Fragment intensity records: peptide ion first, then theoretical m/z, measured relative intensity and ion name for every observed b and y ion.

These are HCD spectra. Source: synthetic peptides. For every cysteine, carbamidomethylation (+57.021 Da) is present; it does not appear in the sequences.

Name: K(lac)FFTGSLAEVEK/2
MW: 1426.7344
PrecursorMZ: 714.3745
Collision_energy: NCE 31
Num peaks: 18
147.113 37 y1
348.192 100 b2
375.224 61 y3
495.260 46 b3
504.266 30 y4
575.304 23 y5
614.316 4 y11²⁺
653.329 6 b5
688.388 23 y6
775.420 6 y7
832.441 61 y8
853.445 11 b7
924.483 14 b8
933.489 62 y9
1080.557 96 y10
1152.594 1 b10
1227.626 27 y11
1281.636 7 b11

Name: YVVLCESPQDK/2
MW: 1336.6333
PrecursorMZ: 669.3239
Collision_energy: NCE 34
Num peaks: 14
147.113 12 y1
262.140 14 y2
263.139 100 b2
362.207 24 b3
432.182 6 y7²⁺
487.251 72 y4
538.258 3 y9²⁺
574.283 39 y5
703.326 20 y6
863.356 66 y7
976.440 60 y8
1075.509 61 y9
1076.508 26 b9
1174.577 7 y10

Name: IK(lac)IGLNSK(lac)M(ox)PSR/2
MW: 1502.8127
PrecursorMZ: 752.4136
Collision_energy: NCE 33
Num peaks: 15
175.119 11 y1
314.207 100 b2
359.204 27 y3
427.292 12 b3
484.313 11 b4
506.239 9 y4
595.814 2 y10²⁺
597.397 2 b5
695.872 2 y11²⁺
706.355 5 y5
793.387 12 y6
907.430 21 y7
1020.514 7 y8
1077.536 53 y9
1190.620 53 y10

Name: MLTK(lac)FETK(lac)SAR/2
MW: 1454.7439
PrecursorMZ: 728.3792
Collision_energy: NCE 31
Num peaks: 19
175.119 32 y1
245.132 35 b2
246.156 18 y2
333.188 20 y3
346.180 25 b3
347.186 20 b5²⁺
533.304 5 y4
546.296 1 b4
555.793 1 y8²⁺
562.289 7 b8²⁺
605.805 1 b9²⁺
606.317 5 y9²⁺
634.352 22 y5
693.364 2 b5
763.394 35 y6
910.463 100 y7
1110.579 34 y8
1211.627 36 y9
1324.711 3 y10

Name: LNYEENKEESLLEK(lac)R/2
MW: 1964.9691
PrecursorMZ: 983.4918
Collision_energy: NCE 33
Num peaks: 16
175.119 36 y1
228.134 58 b2
375.235 45 y2
391.198 20 b3
504.278 20 y3
617.362 20 y4
730.446 11 y5
817.478 43 y6
869.928 11 y13²⁺
926.950 15 y14²⁺
946.520 52 y7
1075.563 100 y8
1203.658 30 y9
1317.701 41 y10
1446.743 38 y11
1575.786 26 y12

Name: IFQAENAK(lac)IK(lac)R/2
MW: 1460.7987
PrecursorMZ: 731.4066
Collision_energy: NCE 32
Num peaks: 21
175.119 90 y1
261.160 41 b2
375.235 45 y2
380.240 1 y5²⁺
389.218 22 b3
437.261 2 y6²⁺
460.255 6 b4
488.319 34 y3
589.298 3 b5
601.330 5 y9²⁺
674.865 2 y10²⁺
688.435 100 y4
703.341 3 b6
759.472 39 y5
774.378 1 b7
873.515 54 y6
974.494 3 b8
1002.558 74 y7
1073.595 100 y8
1201.654 56 y9
1348.722 4 y10

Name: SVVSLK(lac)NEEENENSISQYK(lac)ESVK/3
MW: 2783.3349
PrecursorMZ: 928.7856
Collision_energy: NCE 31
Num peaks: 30
147.113 5 y1
187.108 11 b2
246.181 1 y2
331.690 1 y5²⁺
333.213 3 y3
373.208 1 b4
413.221 1 y6²⁺
462.256 4 y4
486.292 1 b5
520.767 1 y8²⁺
662.372 7 y5
677.846 1 y11²⁺
686.408 2 b6
742.367 2 y12²⁺
772.857 1 b13²⁺
799.389 1 y13²⁺
816.373 2 b14²⁺
825.435 7 y6
916.431 1 b16²⁺
929.494 100 b8
953.494 3 y7
1040.526 11 y8
1058.536 1 b9
1153.610 2 y9
1206.574 1 y19²⁺
1240.642 2 y10
1301.622 1 b11
1354.685 1 y11
1430.665 1 b12
1597.770 1 y13

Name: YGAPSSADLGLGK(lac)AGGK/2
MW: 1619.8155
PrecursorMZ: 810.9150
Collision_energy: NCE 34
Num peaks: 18
147.113 35 y1
221.092 86 b2
261.156 28 y3
292.129 17 b3
332.193 46 y4
532.309 23 y5
589.330 53 y6
645.322 66 b13²⁺
665.354 50 y14²⁺
702.414 29 y7
759.436 100 y8
872.520 59 y9
987.547 42 y10
1032.500 13 b11
1058.584 37 y11
1145.616 35 y12
1232.648 43 y13
1329.701 44 y14

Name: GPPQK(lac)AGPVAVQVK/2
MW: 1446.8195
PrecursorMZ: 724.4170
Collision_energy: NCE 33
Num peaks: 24
147.113 17 y1
155.081 75 b2
246.181 15 y2
252.134 10 b3
374.240 21 y3
380.193 22 b4
403.214 8 b8²⁺
473.308 15 y4
544.345 18 y5
580.309 27 b5
647.380 16 y12²⁺
651.346 22 b6
695.906 16 y13²⁺
708.367 12 b7
740.466 25 y7
797.488 62 y8
868.525 65 y9
904.489 6 b9
975.526 5 b10
1068.641 35 y10
1074.594 4 b11
1196.700 10 y11
1202.653 4 b12
1293.753 100 y12

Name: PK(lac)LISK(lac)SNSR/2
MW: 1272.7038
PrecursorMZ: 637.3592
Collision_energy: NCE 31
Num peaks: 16
175.119 48 y1
298.176 86 b2
411.260 52 b3
463.226 24 y4
524.344 14 b4
550.303 1 b9²⁺
588.833 3 y9²⁺
611.376 1 b5
663.342 11 y5
750.374 48 y6
811.492 3 b6
863.458 59 y7
898.524 1 b7
976.542 100 y8
1012.567 1 b8
1176.658 14 y9

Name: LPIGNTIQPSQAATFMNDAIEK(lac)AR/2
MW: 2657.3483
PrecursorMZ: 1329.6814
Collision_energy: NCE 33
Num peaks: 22
175.119 32 y1
211.144 52 b2
246.156 9 y2
324.228 13 b3
381.250 14 b4
446.272 34 y3
495.293 20 b5
575.315 23 y4
596.340 45 b6
709.424 24 b7
759.436 74 y6
837.483 39 b8
874.463 11 y7
988.506 20 y8
1119.546 32 y9
1266.615 23 y10
1367.662 26 y11
1438.699 36 y12
1509.737 27 y13
1637.795 11 y14
1724.827 12 y15
1821.880 100 y16

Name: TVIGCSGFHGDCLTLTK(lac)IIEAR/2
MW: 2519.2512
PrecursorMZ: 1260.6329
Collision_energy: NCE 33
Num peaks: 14
175.119 55 y1
201.123 69 b2
246.156 100 y2
314.207 40 b3
375.199 21 y3
488.283 49 y4
601.367 43 y5
801.483 47 y6
902.531 31 y7
951.991 23 y16²⁺
1015.615 34 y8
1016.462 27 b10
1116.662 37 y9
1561.825 26 y13

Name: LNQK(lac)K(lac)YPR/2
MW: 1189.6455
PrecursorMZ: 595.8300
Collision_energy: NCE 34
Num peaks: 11
175.119 73 y1
228.134 36 b2
272.172 94 y2
356.193 19 b3
435.235 73 y3
539.288 14 y7²⁺
556.309 11 b4
635.351 100 y4
835.467 91 y5
963.526 93 y6
1077.569 37 y7